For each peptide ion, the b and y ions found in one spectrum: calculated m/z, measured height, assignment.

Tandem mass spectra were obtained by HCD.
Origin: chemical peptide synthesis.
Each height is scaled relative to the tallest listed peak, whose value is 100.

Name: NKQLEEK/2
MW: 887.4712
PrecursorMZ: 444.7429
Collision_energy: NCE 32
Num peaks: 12
147.113 83 y1
243.145 29 b2
276.155 75 y2
371.204 39 b3
387.721 50 y6^2
405.198 21 y3
484.288 8 b4
518.282 65 y4
613.330 15 b5
646.341 100 y5
742.373 8 b6
774.436 18 y6

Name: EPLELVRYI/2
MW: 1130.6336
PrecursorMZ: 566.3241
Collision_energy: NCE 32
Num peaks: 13
132.102 5 y1
227.103 4 b2
295.165 6 y2
340.187 4 b3
451.266 42 y3
453.276 2 y7^2
501.803 11 y8^2
550.335 76 y4
663.419 100 y5
792.461 79 y6
837.483 2 b7
905.545 51 y7
1002.598 3 y8

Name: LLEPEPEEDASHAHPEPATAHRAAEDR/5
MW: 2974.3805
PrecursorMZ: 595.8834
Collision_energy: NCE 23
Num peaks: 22
175.119 8 y1
227.175 92 b2
290.146 5 y2
356.218 38 b3
398.871 13 y11^3
474.236 15 y13^3
582.313 5 b5
589.287 8 y16^3
597.802 26 y11^2
618.298 5 y17^3
641.977 10 y18^3
680.319 18 y19^3
684.317 95 b19^3
710.850 15 y13^2
723.334 26 y20^3
766.348 8 y21^3
778.355 13 b14^2
779.379 5 y14^2
798.699 100 y22^3
808.409 18 b7
841.713 3 y23^3
874.064 8 y24^3

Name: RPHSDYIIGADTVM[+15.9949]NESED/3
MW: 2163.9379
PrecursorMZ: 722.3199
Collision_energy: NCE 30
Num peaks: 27
134.045 36 y1
254.161 36 b2
263.087 11 y2
297.143 9 b5^2
350.119 15 y3
378.675 45 b6^2
391.220 4 b3
435.217 38 b7^2
491.759 14 b8^2
520.270 26 b9^2
555.788 6 b10^2
593.279 22 b5
613.302 18 b11^2
663.826 20 b12^2
713.360 20 b13^2
740.240 5 y6
756.342 69 b6
786.877 15 b14^2
843.899 5 b15^2
869.426 100 b7
908.420 9 b16^2
982.510 35 b8
1039.532 8 b9
1110.569 8 b10
1225.596 7 b11
1326.644 4 b12
1425.712 7 b13

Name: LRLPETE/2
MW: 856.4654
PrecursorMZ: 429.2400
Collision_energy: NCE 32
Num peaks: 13
148.060 72 y1
240.668 2 b4^2
249.108 42 y2
270.192 28 b2
305.190 2 b5^2
355.713 4 b6^2
383.277 40 b3
475.203 3 y4
480.329 2 b4
588.288 2 y5
609.372 100 b5
710.420 20 b6
744.389 3 y6

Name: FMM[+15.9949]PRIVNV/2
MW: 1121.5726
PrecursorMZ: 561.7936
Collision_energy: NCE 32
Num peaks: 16
118.086 8 y1
232.129 14 y2
279.116 20 b2
340.156 4 b5^2
396.698 5 b6^2
426.152 9 b3
488.259 2 y8^2
503.254 1 b8^2
600.383 2 y5
679.305 5 b5
697.436 100 y6
792.390 10 b6
844.471 58 y7
891.458 18 b7
975.511 10 y8
1005.501 11 b8

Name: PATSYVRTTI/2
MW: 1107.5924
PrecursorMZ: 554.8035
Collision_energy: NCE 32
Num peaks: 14
132.102 8 y1
169.097 50 b2
233.150 4 y2
270.145 15 b3
357.177 4 b4
489.256 6 b9^2
490.298 8 y4
520.240 2 b5
589.367 24 y5
752.430 34 y6
839.462 50 y7
940.510 100 y8
977.505 3 b9
1011.547 69 y9